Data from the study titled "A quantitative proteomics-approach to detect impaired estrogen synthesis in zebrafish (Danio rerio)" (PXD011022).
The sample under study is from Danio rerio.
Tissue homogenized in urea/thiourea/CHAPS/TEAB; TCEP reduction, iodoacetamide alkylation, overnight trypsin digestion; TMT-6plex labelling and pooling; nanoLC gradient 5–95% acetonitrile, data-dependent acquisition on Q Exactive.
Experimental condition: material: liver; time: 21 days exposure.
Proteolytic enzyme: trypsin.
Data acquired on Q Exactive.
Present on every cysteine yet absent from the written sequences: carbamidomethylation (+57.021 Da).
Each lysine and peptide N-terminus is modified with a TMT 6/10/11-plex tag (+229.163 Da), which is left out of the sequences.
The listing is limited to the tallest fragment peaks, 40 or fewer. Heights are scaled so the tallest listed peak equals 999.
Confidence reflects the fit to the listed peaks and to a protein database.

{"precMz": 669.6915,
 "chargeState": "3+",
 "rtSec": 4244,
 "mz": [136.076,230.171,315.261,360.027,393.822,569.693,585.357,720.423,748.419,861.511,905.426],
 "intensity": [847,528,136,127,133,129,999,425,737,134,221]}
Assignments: 136.076 is imm Y; 230.171 is whole tag; 315.261 is a1; 585.357 is b4; 720.423 is a5; 748.419 is b5; 861.511 is b6; 905.426 is y7
Interpretation: LGANYLQLPVNCPYR
Chance of being right: 90%
Alternatives: n/a
Elemental formula: C88[13C]4H144N23[15N]O24S; Calculated mass: 2006.0611 Da; Mass error: -4.2 ppm; Share of listed intensity explained: 91%; Protein's organism: Danio rerio